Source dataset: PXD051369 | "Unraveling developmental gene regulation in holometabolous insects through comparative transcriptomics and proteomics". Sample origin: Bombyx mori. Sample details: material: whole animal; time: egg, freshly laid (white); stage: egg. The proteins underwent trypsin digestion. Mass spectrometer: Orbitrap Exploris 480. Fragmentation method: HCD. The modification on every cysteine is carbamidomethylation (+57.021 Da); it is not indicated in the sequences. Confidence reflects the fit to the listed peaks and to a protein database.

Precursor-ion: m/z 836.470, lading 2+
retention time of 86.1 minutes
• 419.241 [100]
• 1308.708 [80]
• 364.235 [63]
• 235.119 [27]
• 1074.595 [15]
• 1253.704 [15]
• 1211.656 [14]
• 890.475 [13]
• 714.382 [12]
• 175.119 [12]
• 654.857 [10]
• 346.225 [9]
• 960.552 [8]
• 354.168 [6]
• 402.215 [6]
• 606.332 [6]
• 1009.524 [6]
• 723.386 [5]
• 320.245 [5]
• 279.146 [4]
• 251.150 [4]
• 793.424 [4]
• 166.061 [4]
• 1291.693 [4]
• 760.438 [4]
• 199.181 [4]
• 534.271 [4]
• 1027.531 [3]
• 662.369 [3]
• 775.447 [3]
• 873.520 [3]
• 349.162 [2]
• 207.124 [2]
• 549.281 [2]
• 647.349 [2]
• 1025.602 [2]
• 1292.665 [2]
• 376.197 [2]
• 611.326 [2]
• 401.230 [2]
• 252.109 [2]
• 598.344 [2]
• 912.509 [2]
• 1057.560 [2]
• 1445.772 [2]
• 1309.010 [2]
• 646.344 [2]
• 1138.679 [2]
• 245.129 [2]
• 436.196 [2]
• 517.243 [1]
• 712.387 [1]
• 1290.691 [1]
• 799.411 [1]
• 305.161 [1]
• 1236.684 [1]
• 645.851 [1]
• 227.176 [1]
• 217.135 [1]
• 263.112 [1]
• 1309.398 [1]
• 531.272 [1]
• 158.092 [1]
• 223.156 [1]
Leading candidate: ILHPHNSLLLDPFR
Est. probability: 0.99
Molecular formula: C78H122N22O19 | Theoretical neutral mass: 1670.9257 Da | Backbone bonds with an ion: 11 of 13 | Source protein: Serine protease nudel (692672, A0A8R2C6P3) | Protein positions: 1962-1975 | Taxon: Bombyx mori | Order not fixed by the main ion series: P12-F13
Assignments: y1+ (175.119), y3+ (419.241), y4+ (534.271), y5+ (647.349), y6+ (760.438), y7+ (873.520), y8+ (960.552), y9+ (1074.595), y10+ (1211.656), y10++ (606.332), y11+ (1308.708), y11++ (654.857), y12+ (1445.772), y12++ (723.386), b2+ (227.176), b3+ (364.235), b5+ (598.344), b6+ (712.387), b8+ (912.509), b9+ (1025.602), b10+ (1138.679), b11+ (1253.704), y1-NH3+ (158.092), y2-NH3+ (305.161), y3-H2O+ (401.230), y3-NH3+ (402.215), y4-NH3+ (517.243), y9-NH3+ (1057.560), y11-H2O+ (1290.691), y11-NH3+ (1291.693), y11-H2O++ (645.851), y11-NH3++ (646.344), y12-H2O++ (714.382), b3-H2O+ (346.225), b11-NH3+ (1236.684), a2+ (199.181), HP-CO internal (207.124), PF-CO internal (217.135), LH-CO internal (223.156), HP internal (235.119), PF internal (245.129), LH internal (251.150), HN internal (252.109), PHN internal (349.162), PHNS internal (436.196), PHNSL internal (549.281)